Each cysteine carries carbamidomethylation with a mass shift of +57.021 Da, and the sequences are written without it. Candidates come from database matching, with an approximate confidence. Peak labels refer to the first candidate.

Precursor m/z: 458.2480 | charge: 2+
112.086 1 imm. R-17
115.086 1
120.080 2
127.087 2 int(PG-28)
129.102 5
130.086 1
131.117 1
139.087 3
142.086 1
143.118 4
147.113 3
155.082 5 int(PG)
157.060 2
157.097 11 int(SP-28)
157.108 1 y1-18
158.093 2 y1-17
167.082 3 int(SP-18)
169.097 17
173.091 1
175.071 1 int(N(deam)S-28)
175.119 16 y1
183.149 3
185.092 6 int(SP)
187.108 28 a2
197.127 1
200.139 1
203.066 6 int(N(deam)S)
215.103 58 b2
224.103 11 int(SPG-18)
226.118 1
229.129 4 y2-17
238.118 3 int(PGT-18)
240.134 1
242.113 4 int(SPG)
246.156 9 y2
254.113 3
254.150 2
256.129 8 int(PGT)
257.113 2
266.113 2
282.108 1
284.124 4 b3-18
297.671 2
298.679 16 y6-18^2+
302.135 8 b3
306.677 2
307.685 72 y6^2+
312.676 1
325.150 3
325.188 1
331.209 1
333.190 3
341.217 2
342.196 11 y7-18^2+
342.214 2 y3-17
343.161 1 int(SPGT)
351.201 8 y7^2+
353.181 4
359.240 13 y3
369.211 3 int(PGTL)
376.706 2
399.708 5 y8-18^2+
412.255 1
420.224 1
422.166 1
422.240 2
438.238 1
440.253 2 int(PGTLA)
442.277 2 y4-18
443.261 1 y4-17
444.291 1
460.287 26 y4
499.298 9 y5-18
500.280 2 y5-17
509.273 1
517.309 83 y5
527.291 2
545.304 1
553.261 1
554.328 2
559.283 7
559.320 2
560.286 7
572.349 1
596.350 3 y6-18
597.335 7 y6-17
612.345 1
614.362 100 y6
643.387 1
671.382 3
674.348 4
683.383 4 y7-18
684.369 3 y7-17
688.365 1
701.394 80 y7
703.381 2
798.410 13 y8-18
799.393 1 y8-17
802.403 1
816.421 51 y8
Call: VN(deam)SPGTLAR, probability 0.99
Chemical formula: C38H66N12O14
Calculated mass: 914.4821 Da
Matched intensity: 85%
Cleavages seen: 8 of 8
From protein: Smoothelin (SMTN, P53814)
Protein's organism: Homo sapiens
Order taken from the database: none

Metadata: This sample is of Homo sapiens origin. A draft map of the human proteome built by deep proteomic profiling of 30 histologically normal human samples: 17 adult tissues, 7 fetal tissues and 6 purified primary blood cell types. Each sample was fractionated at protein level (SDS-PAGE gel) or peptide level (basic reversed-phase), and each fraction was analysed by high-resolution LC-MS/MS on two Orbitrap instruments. Sample details: clinical group: histologically normal; time: adult; material: prostate; extract: basic reversed-phase peptide fractionation; method: basic reversed-phase fractionation, LTQ Orbitrap Elite; fraction: 18. The enzyme used for digestion was trypsin. The fragmentation method was HCD.